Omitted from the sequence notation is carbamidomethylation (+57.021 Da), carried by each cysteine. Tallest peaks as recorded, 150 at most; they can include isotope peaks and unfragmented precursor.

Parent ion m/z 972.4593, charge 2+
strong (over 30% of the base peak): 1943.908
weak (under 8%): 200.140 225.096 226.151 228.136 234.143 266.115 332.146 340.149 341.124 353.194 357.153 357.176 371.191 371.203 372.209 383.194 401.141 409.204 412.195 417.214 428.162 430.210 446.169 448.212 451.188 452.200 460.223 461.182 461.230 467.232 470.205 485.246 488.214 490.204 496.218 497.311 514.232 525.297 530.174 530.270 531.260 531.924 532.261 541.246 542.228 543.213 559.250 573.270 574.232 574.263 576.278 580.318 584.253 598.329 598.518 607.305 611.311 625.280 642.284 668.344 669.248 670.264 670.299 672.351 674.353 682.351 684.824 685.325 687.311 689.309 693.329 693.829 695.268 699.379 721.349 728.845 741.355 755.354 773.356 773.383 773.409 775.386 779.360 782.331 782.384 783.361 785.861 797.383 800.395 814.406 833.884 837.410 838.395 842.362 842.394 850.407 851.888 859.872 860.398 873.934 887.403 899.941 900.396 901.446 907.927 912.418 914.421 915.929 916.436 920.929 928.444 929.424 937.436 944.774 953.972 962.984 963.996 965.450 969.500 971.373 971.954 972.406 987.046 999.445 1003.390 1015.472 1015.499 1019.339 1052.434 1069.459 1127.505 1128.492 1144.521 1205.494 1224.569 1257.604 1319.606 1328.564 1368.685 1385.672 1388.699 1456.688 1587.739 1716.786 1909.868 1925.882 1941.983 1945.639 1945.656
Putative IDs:
* NIEMAQLESNDTINHSK, probability 0.99
Formula: C79H130N24O31S; Mass error: -0.7 ppm; Bonds covered: 14 of 16; Protein match: Vacuolar protein sorting-associated protein 38 (VPS38, Q05919); Residues whose order the peaks leave open: N1-I2, S16-K17
Peak assignments:
a2: 200.14
b2: 228.14
y2: 234.14
b3-NH3: 340.15
y3-H2O: 353.19
b3: 357.18
QLE internal: 371.19
y3: 371.20
y3 isotope: 372.21
a4: 460.22
a4 isotope: 461.23
y4-H2O: 467.23
b4-H2O: 470.21
y4: 485.25
b4: 488.21
a5: 531.26
b5-H2O: 541.25
b5-NH3: 542.23
b5: 559.25
y5-H2O: 580.32
y5: 598.33
y6-NH3: 682.35
y12-NH3^2+: 684.82
y12-NH3^2+ isotope: 685.33
b6: 687.31
y12^2+: 693.33
y12^2+ isotope: 693.83
y6: 699.38
y13^2+: 728.85
b7-H2O: 782.38
b7-NH3: 783.36
y14-NH3^2+: 785.86
y7-NH3: 797.38
b7: 800.40
y7: 814.41
b8-NH3: 912.42
y8: 928.44
b9-NH3: 999.45
y9: 1015.47
y10: 1144.52
y11: 1257.60
b12-H2O: 1328.56
y12: 1385.67
y13: 1456.69
y14: 1587.74
y15: 1716.79
p: 1943.91

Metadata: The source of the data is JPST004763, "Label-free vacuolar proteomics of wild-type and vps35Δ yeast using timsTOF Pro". The sample comes from Saccharomyces cerevisiae. The sample: strain: BY4741; material: isolated vacuoles; genotype: vps35 deletion; time: stationary phase. The proteins were cleaved with trypsin. Spectra were acquired on timsTOF Pro.